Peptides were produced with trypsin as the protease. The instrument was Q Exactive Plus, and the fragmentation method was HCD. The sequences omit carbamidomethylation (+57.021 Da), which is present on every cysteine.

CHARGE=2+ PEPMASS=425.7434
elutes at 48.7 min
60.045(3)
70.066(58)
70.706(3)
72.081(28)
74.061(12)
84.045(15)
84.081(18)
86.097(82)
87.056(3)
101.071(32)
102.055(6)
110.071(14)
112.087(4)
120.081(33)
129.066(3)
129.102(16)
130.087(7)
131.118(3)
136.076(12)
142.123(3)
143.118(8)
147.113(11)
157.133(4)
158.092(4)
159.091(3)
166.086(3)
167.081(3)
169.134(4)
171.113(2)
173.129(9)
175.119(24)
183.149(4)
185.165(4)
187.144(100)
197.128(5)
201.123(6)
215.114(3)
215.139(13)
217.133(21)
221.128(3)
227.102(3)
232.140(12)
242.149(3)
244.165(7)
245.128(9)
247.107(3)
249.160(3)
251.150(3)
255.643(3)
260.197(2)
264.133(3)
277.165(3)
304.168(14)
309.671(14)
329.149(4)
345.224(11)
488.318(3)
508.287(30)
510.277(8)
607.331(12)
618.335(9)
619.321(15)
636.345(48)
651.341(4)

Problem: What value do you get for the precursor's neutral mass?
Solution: 849.472 Da; that is (m/z − 1.00728) times 2.

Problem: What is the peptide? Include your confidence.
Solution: {"TLQYLGR": "99%"}

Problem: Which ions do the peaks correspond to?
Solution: 175.119 y1 | 232.140 y2 | 345.224 y3 | 508.287 y4 | 636.345 y5 | 215.139 b2 | 158.092 y1-NH3 | 215.114 y2-NH3 | 619.321 y5-NH3 | 197.128 b2-H2O | 74.061 a1 | 187.144 a2 | 143.118 internal LG-CO | 171.113 internal LG | 242.149 internal LQ | 84.045 imm(Q-NH3) | 86.097 imm(L/I) | 101.071 imm(Q) | 112.087 imm(R-NH3) | 136.076 imm(Y)

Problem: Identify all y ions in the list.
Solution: y1, y2, y3, y4 and y5.

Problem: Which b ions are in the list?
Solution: b2.

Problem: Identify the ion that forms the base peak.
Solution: That peak, m/z 187.144, is a2: the first 2 residues (TL), charge 1+, minus CO.

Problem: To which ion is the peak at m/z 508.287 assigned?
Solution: Assignment for m/z 508.287: y4, i.e. the last 4 residues (YLGR), charge 1+.